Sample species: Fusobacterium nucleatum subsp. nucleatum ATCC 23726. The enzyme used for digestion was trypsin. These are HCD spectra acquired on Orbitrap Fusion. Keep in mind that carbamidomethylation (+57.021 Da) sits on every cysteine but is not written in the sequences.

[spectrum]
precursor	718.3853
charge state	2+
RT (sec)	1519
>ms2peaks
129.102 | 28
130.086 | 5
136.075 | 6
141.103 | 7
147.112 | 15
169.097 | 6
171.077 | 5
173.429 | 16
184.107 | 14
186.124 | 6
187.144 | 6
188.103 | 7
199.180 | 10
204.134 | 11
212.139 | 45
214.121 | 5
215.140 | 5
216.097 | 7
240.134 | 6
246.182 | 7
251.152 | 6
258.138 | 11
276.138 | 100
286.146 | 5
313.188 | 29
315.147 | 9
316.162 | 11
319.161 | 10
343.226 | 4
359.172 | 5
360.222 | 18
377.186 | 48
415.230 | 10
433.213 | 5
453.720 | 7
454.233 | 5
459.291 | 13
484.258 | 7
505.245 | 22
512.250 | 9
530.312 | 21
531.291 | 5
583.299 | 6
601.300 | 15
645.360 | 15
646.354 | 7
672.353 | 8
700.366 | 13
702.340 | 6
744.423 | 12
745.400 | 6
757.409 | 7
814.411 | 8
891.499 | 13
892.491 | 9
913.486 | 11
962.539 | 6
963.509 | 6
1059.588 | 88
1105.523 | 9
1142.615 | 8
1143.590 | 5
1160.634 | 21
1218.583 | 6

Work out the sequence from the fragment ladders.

The precursor at m/z 718.3853, charge 2+, has a neutral mass of 1434.756 Da.

y series, C-terminal end first, starting from the mass of water plus a proton (19.018):
y1 147.112: +128.094 = K
y2 246.182: +99.070 = V
y3 360.222: +114.040 = N
y4 459.291: +99.069 = V
y? 645.360: +186.069 = a gap that could be W, or A + D, or E + G
y? 744.423: +99.063 = V
y? 891.499: +147.076 = F
y? 962.539: +71.040 = A
y? 1059.588: +97.049 = P
y? 1160.634: +101.046 = T
From the last y ion to the whole peptide (MH+): 275.13 = a gap that could be F + Q, or K + M(+15.99)

b series | from N-terminus | start H+ (1.007):
b2 276.138: +275.131 = a gap that could be F + Q, or K + M(+15.99)
b3 377.186: +101.048 = T

What the steps support is <275.131>TPAFV<186.069>VNVK; they leave the rest open.

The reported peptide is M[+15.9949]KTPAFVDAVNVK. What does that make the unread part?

Gap 275.131 -> M[+15.9949]K (275.130)
Gap 186.069 -> DA (186.064)
Its calculated mass is 1434.754 Da, and the precursor gives 1434.756.

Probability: 99%
Identified fragments: 147.112 y1 +K | 246.182 y2 +V | 360.222 y3 +N | 459.291 y4 +V | 645.360 y6 +DA | 744.423 y7 +V | 891.499 y8 +F | 962.539 y9 +A | 1059.588 y10 +P | 1160.634 y11 +T | 276.138 b2 +M[+15.9949]K | 377.186 b3 +T | 453.720 b8²⁺ | 129.102 y1-H2O | 130.086 y1-NH3 | 1142.615 y11-H2O | 1143.590 y11-NH3 | 212.139 b2-CH4SO | 313.188 b3-CH4SO | 359.172 b3-H2O | 141.103 internal-PA-CO | 169.097 internal-PA | 186.124 internal-VN-CO | 214.121 internal-VN | 601.300 internal-PAFVDA